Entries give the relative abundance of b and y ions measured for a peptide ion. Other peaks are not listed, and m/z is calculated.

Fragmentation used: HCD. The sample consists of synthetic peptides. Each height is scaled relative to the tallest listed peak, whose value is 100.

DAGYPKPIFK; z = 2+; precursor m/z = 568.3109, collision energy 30
<pre>
729.466 ... 100 [y6]
244.093 ... 67 [b3]
504.318 ... 58 [y4]
187.071 ... 42 [b2]
147.113 ... 31 [y1]
294.181 ... 29 [y2]
365.237 ... 17 [y6++]
475.279 ... 14 [y8++]
510.797 ... 13 [y9++]
842.441 ... 9 [b8]
989.509 ... 8 [b9]
407.156 ... 8 [b4]
446.768 ... 8 [y7++]
892.529 ... 6 [y7]
632.413 ... 5 [y5]
632.304 ... 2 [b6]
</pre>

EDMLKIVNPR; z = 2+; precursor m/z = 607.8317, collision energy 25
<pre>
598.367 ... 100 [y5]
726.462 ... 82 [y6]
485.797 ... 71 [y8++]
376.117 ... 54 [b3]
485.283 ... 43 [y4]
543.310 ... 33 [y9++]
386.215 ... 24 [y3]
730.380 ... 22 [b6]
839.546 ... 20 [y7]
245.077 ... 20 [b2]
489.201 ... 19 [b4]
363.735 ... 16 [y6++]
420.277 ... 13 [y7++]
272.172 ... 13 [y2]
829.449 ... 12 [b7]
617.296 ... 5 [b5]
175.119 ... 5 [y1]
</pre>

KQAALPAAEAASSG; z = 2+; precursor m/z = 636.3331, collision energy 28
<pre>
476.267 ... 100 [b10++]
440.748 ... 87 [b9++]
512.319 ... 79 [b5]
880.489 ... 32 [b9]
760.347 ... 31 [y9]
1022.563 ... 29 [b11]
511.785 ... 29 [b11++]
163.071 ... 28 [y2]
250.103 ... 28 [y3]
951.526 ... 21 [b10]
751.446 ... 21 [b8]
376.227 ... 15 [b8++]
680.409 ... 15 [b7]
555.301 ... 14 [b12++]
399.235 ... 14 [b4]
1109.595 ... 7 [b12]
392.178 ... 6 [y5]
321.140 ... 6 [y4]
328.198 ... 5 [b3]
521.220 ... 4 [y6]
257.161 ... 4 [b2]
340.708 ... 3 [b7++]
873.431 ... 3 [y10]
592.257 ... 2 [y7]
598.817 ... 1 [b13++]
</pre>

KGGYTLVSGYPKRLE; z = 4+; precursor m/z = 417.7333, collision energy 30
<pre>
417.246 ... 100 [y3]
475.259 ... 89 [y8++]
642.393 ... 66 [y5]
524.793 ... 52 [y9++]
136.074 ... 42 [Y immonium]
507.256 ... 31 [b5]
321.700 ... 27 [y5++]
620.340 ... 18 [b6]
406.208 ... 13 [b4]
949.510 ... 12 [y8]
148.060 ... 12 [y1]
431.743 ... 10 [y7++]
862.478 ... 9 [y7]
581.335 ... 7 [y10++]
403.232 ... 7 [y6++]
545.341 ... 5 [y4]
805.457 ... 3 [y6]
</pre>

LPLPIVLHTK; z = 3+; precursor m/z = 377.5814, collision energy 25
<pre>
404.258 ... 100 [y7++]
807.509 ... 51 [y7]
211.144 ... 45 [b2]
597.372 ... 24 [y5]
460.800 ... 15 [y8++]
509.326 ... 12 [y9++]
498.303 ... 12 [y4]
385.219 ... 10 [y3]
421.281 ... 9 [b4]
534.365 ... 8 [b5]
147.113 ... 7 [y1]
710.456 ... 7 [y6]
633.433 ... 6 [b6]
249.655 ... 6 [y4++]
248.160 ... 6 [y2]
</pre>

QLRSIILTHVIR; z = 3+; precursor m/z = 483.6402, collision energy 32
<pre>
625.378 ... 100 [y5]
524.330 ... 93 [y4]
598.367 ... 90 [b5]
711.451 ... 88 [b6]
387.271 ... 81 [y3]
262.669 ... 62 [y4++]
738.462 ... 48 [y6]
175.119 ... 38 [y1]
824.535 ... 30 [b7]
313.193 ... 30 [y5++]
288.203 ... 26 [y2]
925.583 ... 20 [b8]
581.359 ... 18 [b10++]
485.283 ... 13 [b4]
369.735 ... 11 [y6++]
398.251 ... 8 [b3]
531.825 ... 8 [b9++]
356.229 ... 8 [b6++]
242.150 ... 7 [b2]
851.546 ... 4 [y7]
299.687 ... 4 [b5++]
426.277 ... 4 [y7++]
463.295 ... 3 [b8++]
412.771 ... 2 [b7++]
</pre>

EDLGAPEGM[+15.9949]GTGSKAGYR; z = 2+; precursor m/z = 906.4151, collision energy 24
<pre>
663.809 ... 100 [y13++]
784.380 ... 54 [y16++]
1326.611 ... 48 [y13]
727.838 ... 22 [y15++]
486.219 ... 21 [b5]
699.328 ... 14 [y14++]
1100.515 ... 12 [y11]
896.458 ... 9 [y9]
841.894 ... 8 [y17++]
466.241 ... 6 [y4]
738.389 ... 6 [y7]
395.204 ... 5 [y3]
175.119 ... 5 [y1]
415.182 ... 5 [b4]
245.077 ... 4 [b2]
1229.558 ... 4 [y12]
712.315 ... 4 [b7]
358.161 ... 3 [b3]
594.336 ... 3 [y5]
</pre>

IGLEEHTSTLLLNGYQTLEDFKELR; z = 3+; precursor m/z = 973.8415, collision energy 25
<pre>
936.479 ... 100 [y7]
807.436 ... 59 [y6]
288.203 ... 46 [y2]
1150.610 ... 40 [y9]
679.341 ... 30 [b6]
1194.636 ... 30 [b11]
1278.669 ... 28 [y10]
739.896 ... 26 [b14++]
692.409 ... 26 [y5]
1049.563 ... 26 [y8]
1081.552 ... 25 [b10]
749.880 ... 23 [y12++]
806.902 ... 22 [y13++]
597.822 ... 21 [b11++]
863.444 ... 21 [y14++]
417.246 ... 20 [y3]
780.389 ... 18 [b7]
575.809 ... 17 [y9++]
639.838 ... 17 [y10++]
541.280 ... 17 [b10++]
1307.721 ... 16 [b12]
175.119 ... 15 [y1]
542.282 ... 15 [b5]
1070.568 ... 13 [y18++]
1189.621 ... 13 [y20++]
1121.092 ... 12 [y19++]
413.239 ... 12 [b4]
721.370 ... 12 [y11++]
919.986 ... 11 [y15++]
545.341 ... 11 [y4]
1498.754 ... 10 [y12]
935.981 ... 9 [b17++]
654.364 ... 9 [b12++]
867.421 ... 9 [b8]
885.457 ... 8 [b16++]
711.385 ... 8 [b13++]
525.285 ... 8 [y8++]
1612.797 ... 7 [y13]
821.428 ... 7 [b15++]
1254.142 ... 7 [y21++]
1441.732 ... 6 [y11]
1421.763 ... 5 [b13]
1478.785 ... 5 [b14]
284.197 ... 5 [b3]
468.743 ... 4 [y7++]
1027.052 ... 4 [y17++]
171.113 ... 4 [b2]
1316.661 ... 4 [b23++]
346.708 ... 4 [y5++]
404.222 ... 3 [y6++]
484.738 ... 3 [b9++]
1318.664 ... 3 [y22++]
1641.848 ... 3 [b15]
992.523 ... 3 [b18++]
1114.558 ... 2 [b20++]
1057.044 ... 2 [b19++]
</pre>

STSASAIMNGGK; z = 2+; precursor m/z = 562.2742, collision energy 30
<pre>
777.392 ... 100 [y8]
935.461 ... 83 [y10]
848.429 ... 49 [y9]
690.360 ... 47 [y7]
619.323 ... 41 [y6]
506.239 ... 41 [y5]
189.087 ... 40 [b2]
375.199 ... 25 [y4]
147.113 ... 15 [y1]
261.156 ... 5 [y3]
</pre>

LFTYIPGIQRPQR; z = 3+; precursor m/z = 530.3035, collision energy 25
<pre>
664.875 ... 100 [y11++]
476.278 ... 23 [y8++]
614.352 ... 22 [y10++]
738.410 ... 15 [y12++]
532.820 ... 14 [y9++]
261.160 ... 14 [b2]
362.207 ... 2 [b3]
525.271 ... 1 [b4]
175.119 ... 1 [y1]
399.241 ... 1 [y6++]
</pre>